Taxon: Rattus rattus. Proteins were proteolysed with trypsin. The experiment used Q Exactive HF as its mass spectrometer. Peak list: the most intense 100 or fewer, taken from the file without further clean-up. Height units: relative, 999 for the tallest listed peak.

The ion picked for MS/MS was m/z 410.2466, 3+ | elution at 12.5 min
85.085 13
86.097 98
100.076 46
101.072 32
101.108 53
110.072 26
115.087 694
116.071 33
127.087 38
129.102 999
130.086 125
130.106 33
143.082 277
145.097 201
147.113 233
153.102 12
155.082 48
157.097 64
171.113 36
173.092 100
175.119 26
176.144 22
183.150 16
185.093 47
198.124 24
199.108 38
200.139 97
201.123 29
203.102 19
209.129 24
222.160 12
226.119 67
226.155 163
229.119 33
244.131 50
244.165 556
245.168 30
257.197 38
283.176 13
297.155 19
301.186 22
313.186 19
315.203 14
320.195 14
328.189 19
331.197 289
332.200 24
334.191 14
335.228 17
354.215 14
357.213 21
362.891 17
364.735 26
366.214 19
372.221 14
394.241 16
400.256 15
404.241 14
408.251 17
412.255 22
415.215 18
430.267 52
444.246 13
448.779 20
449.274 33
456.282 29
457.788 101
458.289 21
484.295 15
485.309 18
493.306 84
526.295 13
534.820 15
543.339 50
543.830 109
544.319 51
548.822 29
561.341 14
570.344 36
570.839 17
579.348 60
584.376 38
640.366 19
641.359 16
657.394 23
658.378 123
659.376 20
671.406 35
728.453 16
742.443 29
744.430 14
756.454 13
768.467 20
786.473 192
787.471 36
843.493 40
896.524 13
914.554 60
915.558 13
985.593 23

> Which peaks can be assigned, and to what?
147.113 y1 | 244.165 y2 | 331.197 y3 | 430.267 y4 | 658.378 y6 | 786.473 y7 | 457.788 y8++ | 493.306 y9++ | 543.830 y10++ | 362.891 y10+++ | 579.348 y11++ | 143.082 b2 | 244.131 b3 | 129.102 y1-H2O | 130.086 y1-NH3 | 226.155 y2-H2O | 313.186 y3-H2O | 157.097 y3-H2O++ | 412.255 y4-H2O | 640.366 y6-H2O | 768.467 y7-H2O | 448.779 y8-H2O++ | 449.274 y8-NH3++ | 484.295 y9-H2O++ | 534.820 y10-H2O++ | 570.344 y11-H2O++ | 226.119 b3-H2O | 297.155 b4-H2O | 115.087 a2 | 404.241 parent-H2O+++ | 145.097 int. AT-CO | 155.082 int. AT-H2O | 173.092 int. AT | 185.093 int. SP | 200.139 int. AK | 201.123 int. DL-CO | 229.119 int. DL | 257.197 int. KK | 283.176 int. TAK-H2O | 301.186 int. TAK | 328.189 int. DLV | 357.213 int. KDL | 456.282 int. KDLV | 485.309 int. KKDL | 86.097 immonium L/I | 101.108 immonium K | 130.106 y1-H2O iso1 | 245.168 y2 iso1 | 332.200 y3 iso1 | 458.289 y8++ iso1 | 659.376 y6 iso1 | 787.471 y7 iso1

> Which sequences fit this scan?
AATAKKDLVSPK, 99%